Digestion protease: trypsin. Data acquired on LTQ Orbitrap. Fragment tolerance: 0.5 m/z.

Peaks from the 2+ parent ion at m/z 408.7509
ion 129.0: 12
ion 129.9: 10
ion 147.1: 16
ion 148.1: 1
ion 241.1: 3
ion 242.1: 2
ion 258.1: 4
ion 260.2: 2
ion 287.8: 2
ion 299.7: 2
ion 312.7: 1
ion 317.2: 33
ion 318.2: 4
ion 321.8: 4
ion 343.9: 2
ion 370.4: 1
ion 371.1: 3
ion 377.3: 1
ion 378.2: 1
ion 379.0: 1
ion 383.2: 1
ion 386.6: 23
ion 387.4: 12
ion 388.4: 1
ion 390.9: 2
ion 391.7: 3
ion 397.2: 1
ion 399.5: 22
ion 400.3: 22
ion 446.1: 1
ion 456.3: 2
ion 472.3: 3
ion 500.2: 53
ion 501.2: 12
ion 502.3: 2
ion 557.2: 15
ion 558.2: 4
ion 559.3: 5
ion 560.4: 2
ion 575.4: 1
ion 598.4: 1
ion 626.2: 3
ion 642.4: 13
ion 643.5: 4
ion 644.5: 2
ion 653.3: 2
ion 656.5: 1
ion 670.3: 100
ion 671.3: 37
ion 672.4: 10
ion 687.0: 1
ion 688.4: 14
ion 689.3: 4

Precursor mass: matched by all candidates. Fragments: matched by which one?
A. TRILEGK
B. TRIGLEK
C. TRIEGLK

C
Matching b and y ions: 6 for A, 6 for B and 10 for C.

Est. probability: 98%
Labelled peaks:
129.0 → y(1)-H2O
147.1 → y(1)
241.1 → b(2)-NH3
258.1 → b(2)
260.2 → y(2)
317.2 → y(3)
371.1 → b(3)
399.5 → p-H2O++
472.3 → a(4)
500.2 → b(4)
501.2 → b(4) iso1
557.2 → b(5)
558.2 → b(5) iso1
559.3 → y(5)
560.4 → y(5) iso1
670.3 → b(6)
671.3 → b(6) iso1